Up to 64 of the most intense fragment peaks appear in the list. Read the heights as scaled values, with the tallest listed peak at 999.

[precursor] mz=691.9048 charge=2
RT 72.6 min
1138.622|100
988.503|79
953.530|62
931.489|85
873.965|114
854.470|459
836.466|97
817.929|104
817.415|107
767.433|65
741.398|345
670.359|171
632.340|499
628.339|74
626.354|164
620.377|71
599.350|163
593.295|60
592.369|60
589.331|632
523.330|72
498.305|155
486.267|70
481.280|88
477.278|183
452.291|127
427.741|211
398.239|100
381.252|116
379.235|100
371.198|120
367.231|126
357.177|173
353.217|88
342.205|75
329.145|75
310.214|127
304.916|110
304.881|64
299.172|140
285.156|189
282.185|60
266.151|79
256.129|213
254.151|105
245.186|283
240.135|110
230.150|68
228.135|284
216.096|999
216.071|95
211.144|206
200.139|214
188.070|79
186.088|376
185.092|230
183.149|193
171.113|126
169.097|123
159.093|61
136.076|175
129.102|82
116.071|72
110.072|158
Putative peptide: [Acetyl]-AAATKGQALVANLL [0.99]
Mods: acetylation on the N-terminus; Monoisotopic mass: 1381.7929 Da; Error: +1.5 ppm; Matched intensity: 31%; Backbone bonds with an ion: 9 of 13; From protein: ATP synthase subunit (HERILL_LOCUS2344, A0A7R8YNB2); Observed mass: 1381.795 Da; Residues whose order the peaks leave open: A1-A2, K5-Q7, A11-N12
Assignments: 185.092 = b_2, 228.135 = a_3, 245.186 = y_2, 256.129 = b_3, 285.156 = VAN internal, 299.172 = ANL internal, 342.205 = y_3-NH3, 357.177 = b_4, 371.198 = b_8^2+, 398.239 = LVAN internal, 427.741 = b_9^2+, 477.278 = b_10^2+, 626.354 = b_13^2+, 670.359 = b_7, 836.466 = b_9-H2O, 854.470 = b_9, 1138.622 = b_12

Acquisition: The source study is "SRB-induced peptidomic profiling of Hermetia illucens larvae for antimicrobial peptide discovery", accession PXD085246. The analysed material came from Hermetia illucens. The sample: material: whole larvae; time: fifth-instar larvae, 24 h after challenge; treatment: untreated control; extract: 8 M urea lysate, ultrafiltration filtrate (peptides). Data were acquired on peptides that had not been treated with a protease. Fragmentation: HCD; instrument: Q Exactive HF-X.